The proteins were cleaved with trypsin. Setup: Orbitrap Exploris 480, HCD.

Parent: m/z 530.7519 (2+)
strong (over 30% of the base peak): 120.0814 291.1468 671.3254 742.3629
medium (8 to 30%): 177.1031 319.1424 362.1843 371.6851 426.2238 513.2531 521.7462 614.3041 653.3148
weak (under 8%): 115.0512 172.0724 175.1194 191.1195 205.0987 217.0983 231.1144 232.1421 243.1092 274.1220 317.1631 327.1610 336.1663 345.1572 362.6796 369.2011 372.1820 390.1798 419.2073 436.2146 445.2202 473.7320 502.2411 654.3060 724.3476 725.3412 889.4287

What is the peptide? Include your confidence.
GGGFAGTSGHGR 99%

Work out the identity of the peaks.
115.0512 b2, 120.0814 F immonium, 172.0724 b3, 175.1194 y1, 177.1031 int GF-CO, 205.0987 int GF, 232.1421 y2, 291.1468 a4, 319.1424 b4, 327.1610 y7-H2O++, 336.1663 y7++, 362.1843 a5, 362.6796 y8-H2O++, 369.2011 y3, 371.6851 y8++, 390.1798 b5, 426.2238 y4, 436.2146 y9-H2O++, 445.2202 y9++, 473.7320 y10++, 502.2411 y11++, 513.2531 y5, 521.7462 p-H2O++, 614.3041 y6, 653.3148 y7-H2O, 671.3254 y7, 724.3476 y8-H2O, 725.3412 y8-NH3, 742.3629 y8, 889.4287 y9

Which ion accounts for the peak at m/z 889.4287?
The annotation at m/z 889.4287 is y9, which stands for the last 9 residues (FAGTSGHGR), charge 1+.